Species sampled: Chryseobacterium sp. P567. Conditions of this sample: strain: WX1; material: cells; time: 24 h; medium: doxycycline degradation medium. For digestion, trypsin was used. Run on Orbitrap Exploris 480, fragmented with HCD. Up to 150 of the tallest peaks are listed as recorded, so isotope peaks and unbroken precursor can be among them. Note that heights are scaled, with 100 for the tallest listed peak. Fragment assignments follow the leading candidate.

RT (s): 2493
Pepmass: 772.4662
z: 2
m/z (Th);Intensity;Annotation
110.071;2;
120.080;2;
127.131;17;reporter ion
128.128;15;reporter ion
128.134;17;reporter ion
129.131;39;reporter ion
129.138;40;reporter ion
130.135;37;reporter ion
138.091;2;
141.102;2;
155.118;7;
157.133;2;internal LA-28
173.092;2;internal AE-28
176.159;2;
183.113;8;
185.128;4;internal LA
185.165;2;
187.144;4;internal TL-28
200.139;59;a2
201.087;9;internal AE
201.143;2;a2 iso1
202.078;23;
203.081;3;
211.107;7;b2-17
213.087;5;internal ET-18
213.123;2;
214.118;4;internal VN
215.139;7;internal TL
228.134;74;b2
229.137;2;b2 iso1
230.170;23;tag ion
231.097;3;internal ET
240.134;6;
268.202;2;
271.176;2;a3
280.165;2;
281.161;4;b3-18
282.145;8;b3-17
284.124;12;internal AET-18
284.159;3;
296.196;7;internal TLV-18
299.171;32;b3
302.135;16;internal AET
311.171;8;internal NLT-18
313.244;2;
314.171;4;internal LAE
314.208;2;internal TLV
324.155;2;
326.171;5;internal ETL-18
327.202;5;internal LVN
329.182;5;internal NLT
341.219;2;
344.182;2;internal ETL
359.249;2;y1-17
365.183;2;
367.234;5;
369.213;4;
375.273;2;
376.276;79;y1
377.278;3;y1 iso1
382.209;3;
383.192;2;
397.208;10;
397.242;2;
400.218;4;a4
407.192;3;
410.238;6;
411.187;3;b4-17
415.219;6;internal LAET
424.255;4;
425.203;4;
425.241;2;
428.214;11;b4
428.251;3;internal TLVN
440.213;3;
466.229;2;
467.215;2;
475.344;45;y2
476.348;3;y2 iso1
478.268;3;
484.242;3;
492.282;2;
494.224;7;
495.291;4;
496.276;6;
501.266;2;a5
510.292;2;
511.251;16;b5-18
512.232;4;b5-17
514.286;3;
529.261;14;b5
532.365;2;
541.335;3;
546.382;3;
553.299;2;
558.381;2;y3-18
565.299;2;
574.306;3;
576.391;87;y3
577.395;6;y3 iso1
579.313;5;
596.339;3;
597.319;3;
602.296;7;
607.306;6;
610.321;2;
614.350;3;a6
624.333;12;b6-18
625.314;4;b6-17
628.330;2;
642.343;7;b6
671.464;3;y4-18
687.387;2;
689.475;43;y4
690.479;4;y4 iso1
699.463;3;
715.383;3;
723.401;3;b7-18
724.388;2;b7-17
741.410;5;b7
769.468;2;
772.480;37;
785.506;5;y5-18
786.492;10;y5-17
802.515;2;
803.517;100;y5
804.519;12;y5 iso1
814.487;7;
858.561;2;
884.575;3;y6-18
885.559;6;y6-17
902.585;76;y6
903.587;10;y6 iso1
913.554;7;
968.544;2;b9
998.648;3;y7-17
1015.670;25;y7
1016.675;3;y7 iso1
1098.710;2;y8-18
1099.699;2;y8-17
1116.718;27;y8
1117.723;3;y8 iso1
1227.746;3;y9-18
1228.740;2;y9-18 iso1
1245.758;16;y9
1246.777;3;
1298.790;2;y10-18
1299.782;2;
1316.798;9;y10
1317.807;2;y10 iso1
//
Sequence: NLAETLVNLTVK[+229.1629] (confidence 99%)
Elemental formula: C66[13C]4H123N16[15N]O21 | Mass error: -0.4 ppm | Measured neutral mass: 1542.918 Da | Order taken from the database: N1-L2